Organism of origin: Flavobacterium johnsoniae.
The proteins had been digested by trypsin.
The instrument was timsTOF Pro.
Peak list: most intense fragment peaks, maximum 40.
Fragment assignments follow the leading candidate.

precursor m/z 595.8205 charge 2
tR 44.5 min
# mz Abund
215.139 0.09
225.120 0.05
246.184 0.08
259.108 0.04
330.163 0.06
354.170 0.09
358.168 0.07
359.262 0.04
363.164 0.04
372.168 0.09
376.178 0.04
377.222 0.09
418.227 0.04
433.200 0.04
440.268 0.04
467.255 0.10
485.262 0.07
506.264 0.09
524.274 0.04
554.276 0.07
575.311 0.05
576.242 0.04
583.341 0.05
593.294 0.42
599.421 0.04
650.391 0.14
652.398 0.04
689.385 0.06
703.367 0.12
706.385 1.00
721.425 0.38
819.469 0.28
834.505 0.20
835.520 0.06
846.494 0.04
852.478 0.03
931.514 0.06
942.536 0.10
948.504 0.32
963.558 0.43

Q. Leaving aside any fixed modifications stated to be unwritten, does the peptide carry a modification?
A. No, nothing to report.

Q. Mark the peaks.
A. 706.385 y6 | 593.294 y5 | 948.504 y8 | 819.469 y7 | 467.255 b4-H2O | 506.264 y4 | 354.170 b3-H2O | 377.222 y3 | 215.139 a2 | 246.184 y2 | 485.262 b4 | 225.120 b2-H2O

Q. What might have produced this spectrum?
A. EIEILSEMVK (confidence 99%)

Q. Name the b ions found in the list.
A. b4.

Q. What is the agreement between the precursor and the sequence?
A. The computed m/z is 595.8205; the error is therefore 0.0 ppm.